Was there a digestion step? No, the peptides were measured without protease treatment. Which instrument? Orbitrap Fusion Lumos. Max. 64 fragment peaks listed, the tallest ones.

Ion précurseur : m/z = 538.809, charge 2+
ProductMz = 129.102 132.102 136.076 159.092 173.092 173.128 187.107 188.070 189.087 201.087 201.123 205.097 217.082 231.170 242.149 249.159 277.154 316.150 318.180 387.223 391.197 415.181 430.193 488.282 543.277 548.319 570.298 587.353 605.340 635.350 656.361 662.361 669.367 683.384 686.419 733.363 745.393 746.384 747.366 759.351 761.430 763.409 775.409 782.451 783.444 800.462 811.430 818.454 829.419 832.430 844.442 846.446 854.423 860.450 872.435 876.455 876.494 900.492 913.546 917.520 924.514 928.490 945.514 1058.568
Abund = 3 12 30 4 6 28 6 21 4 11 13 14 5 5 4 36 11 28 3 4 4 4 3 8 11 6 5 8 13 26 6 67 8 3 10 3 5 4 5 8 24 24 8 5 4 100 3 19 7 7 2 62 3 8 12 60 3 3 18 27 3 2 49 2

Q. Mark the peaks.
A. 132.102: y1 +L; 231.170: y2 +V; 587.353: y5 +REA; 686.419: y6 +V; 800.462: y7 +N; 913.546: y8 +L; 277.154: b2 +YL; 391.197: b3 +N; 775.409: b6 +VRE; 846.446: b7 +A; 945.514: b8 +V; 782.451: y7-18; 829.419: b7-17; 928.490: b8-17; 249.159: a2; 818.454: a7; 917.520: a8; 173.092: internal EA-28; 201.087: internal EA; 136.076: imm. Y

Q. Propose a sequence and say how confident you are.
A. YLNVREAVL - 0.99
Looks chimeric with: SLDVGGPLRY [z=2] - 201.123: b2; 316.150: b3; 548.319: y4; 605.340: y5; 662.361: y6; 761.430: y7; 876.455: y8